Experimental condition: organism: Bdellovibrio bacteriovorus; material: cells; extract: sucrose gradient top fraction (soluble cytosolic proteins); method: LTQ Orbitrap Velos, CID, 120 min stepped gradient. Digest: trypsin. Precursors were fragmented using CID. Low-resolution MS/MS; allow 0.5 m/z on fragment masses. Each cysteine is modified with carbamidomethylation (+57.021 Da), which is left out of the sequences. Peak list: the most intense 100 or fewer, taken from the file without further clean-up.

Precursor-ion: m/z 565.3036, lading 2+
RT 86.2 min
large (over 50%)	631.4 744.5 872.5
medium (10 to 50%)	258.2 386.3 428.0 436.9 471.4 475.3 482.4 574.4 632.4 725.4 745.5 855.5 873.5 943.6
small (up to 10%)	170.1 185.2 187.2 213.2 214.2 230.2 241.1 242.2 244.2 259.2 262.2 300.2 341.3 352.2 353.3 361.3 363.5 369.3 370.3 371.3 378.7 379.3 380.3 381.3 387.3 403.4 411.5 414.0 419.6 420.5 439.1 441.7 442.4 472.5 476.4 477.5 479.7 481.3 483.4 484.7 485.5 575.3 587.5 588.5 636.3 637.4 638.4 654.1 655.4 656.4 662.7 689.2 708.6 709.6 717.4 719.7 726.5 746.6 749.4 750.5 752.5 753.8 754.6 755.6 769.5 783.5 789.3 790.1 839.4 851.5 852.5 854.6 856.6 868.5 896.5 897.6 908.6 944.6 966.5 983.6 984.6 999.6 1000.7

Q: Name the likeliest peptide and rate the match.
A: WAQLGVNVDK
Assignment confidence: very strong, 99%

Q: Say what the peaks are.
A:
a2	230.2
b2	258.2
y2	262.2
y3	361.3
b3-NH3	369.3
b3-NH3 M+1	370.3
b3	386.3
b3 M+1	387.3
y8-H2O++	428.0
y8++	436.9
a4	471.4
y4	475.3
y4 M+1	476.4
b4-H2O	481.3
b4-NH3	482.4
b4-NH3 M+1	483.4
y5	574.4
y5 M+1	575.3
y6	631.4
y6 M+1	632.4
b6-NH3	638.4
b6	655.4
b6 M+1	656.4
y7	744.5
y7 M+1	745.5
b8-NH3	851.5
b8-NH3 M+1	852.5
y8-H2O	854.6
y8-NH3	855.5
y8-NH3 M+1	856.6
b8	868.5
y8	872.5
y8 M+1	873.5
y9	943.6
y9 M+1	944.6
b9-NH3	966.5
b9	983.6
b9 M+1	984.6

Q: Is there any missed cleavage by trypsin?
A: It has none.

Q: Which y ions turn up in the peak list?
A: y2, y3, y4, y5, y6, y7, y8 and y9.

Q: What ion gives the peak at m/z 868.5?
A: Ion: b8. m/z: 868.5. Corresponds to the first 8 residues (WAQLGVNV), charge 1+.